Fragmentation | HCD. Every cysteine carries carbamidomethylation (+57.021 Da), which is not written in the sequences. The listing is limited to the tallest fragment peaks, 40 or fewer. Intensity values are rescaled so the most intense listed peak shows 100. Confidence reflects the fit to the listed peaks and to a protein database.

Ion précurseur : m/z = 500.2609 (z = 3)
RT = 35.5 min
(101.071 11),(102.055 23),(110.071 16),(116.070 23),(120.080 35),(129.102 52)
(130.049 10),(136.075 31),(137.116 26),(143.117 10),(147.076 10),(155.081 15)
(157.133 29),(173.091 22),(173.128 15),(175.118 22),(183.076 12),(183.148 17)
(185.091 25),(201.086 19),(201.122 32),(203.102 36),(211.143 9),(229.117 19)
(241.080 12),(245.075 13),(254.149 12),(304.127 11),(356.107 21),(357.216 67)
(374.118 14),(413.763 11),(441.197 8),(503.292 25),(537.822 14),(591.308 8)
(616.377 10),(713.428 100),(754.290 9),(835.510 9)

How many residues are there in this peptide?
It has 13 residues.

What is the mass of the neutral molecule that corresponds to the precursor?
The expression (m/z − 1.00728) × 3 evaluates to 1497.761 Da.

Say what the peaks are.
y1 = 175.118; y4 = 503.292; y5 = 616.377; y6 = 713.428; y6²⁺ = 357.216; y7²⁺ = 413.763; b2 = 201.086; y10-H2O²⁺ = 591.308; b2-H2O = 183.076; a1 = 102.055; a2 = 173.091; internal EED-H2O = 356.107; internal EED = 374.118

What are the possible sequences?
EAVEEDIPIAKER, very strong

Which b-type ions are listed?
b2.

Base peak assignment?
The peak at m/z 713.428 is y6: the last 6 residues (PIAKER), charge 1+.